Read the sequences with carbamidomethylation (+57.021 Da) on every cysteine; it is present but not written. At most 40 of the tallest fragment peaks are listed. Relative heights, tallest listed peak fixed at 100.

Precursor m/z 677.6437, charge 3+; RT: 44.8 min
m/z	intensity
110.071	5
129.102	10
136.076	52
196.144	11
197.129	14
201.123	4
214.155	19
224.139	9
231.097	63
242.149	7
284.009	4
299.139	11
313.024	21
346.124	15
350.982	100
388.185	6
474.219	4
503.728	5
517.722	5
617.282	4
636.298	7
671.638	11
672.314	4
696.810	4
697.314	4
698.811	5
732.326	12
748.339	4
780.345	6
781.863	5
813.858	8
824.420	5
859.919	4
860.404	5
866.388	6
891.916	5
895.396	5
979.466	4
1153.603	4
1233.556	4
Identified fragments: {"y2 +PD": 231.097, "y3 +D": 346.124, "y4 +K": 474.219, "y8": 866.388, "y9 +L": 979.466, "y12++ +M[+15.9949]EH": 696.810, "y13++ +A": 732.326, "y14++ +Y": 813.858, "y15++ +Y": 895.396, "b2 +QL": 242.149, "y14-CH4SO++": 781.863, "b2-H2O": 224.139, "b3-NH3": 388.185, "b8-H2O++": 517.722, "b12-NH3++": 697.314, "b15-H2O++": 891.916, "a2": 214.155, "parent-H2O+++": 671.638, "immonium H": 110.071, "immonium Y": 136.076}
Likeliest peptide: QLYYAM[+15.9949]EHLGTSFKDPD (very strong)
Modifications: oxidation on M6
Theoretical neutral mass: 2029.9091 Da
Error: +0.1 ppm
Share of listed intensity explained: 52%
Protein match: Prolyl 3-hydroxylase 3 (P3H3, Q8IVL6)
Protein's organism: Homo sapiens
Precursor neutral mass: 2029.909 Da

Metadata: The sample originates from Homo sapiens. Precursor fragmentation: HCD.